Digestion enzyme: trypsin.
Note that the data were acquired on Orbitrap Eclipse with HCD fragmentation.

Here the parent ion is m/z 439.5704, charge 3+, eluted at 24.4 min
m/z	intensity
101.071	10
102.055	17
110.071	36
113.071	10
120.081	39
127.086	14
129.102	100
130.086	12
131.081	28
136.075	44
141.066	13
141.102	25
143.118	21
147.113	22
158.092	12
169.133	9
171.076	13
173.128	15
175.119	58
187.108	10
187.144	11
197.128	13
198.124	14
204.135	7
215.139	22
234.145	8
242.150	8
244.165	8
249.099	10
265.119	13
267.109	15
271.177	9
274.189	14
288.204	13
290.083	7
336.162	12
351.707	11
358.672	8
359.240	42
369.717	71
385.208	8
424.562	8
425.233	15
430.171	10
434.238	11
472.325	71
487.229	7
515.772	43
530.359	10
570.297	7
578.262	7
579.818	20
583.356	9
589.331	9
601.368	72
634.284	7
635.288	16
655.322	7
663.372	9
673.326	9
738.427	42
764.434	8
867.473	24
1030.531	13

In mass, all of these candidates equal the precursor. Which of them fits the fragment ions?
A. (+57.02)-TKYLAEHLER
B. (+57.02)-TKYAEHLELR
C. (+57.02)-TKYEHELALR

Choice C ((+57.02)-TKYEHELALR). Count the b and y ions that match: 6 for A, 7 for B and 13 for C.

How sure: 85%
Matched peaks: 102.055 [Imm-E], 110.071 [Imm-H], 131.081 [a1], 136.075 [Imm-Y], 158.092 [y1-NH3], 175.119 [y1], 249.099 [internal-EH-H2O], 267.109 [internal-EH], 271.177 [y2-NH3], 288.204 [y2], 358.672 [b5^2], 359.240 [y3], 369.717 [y6^2], 425.233 [y7-H2O^2], 430.171 [internal-YEH], 434.238 [y7^2], 472.325 [y4], 515.772 [y8^2], 579.818 [y9^2], 583.356 [y5-H2O], 601.368 [y5], 738.427 [y6], 867.473 [y7], 1030.531 [y8]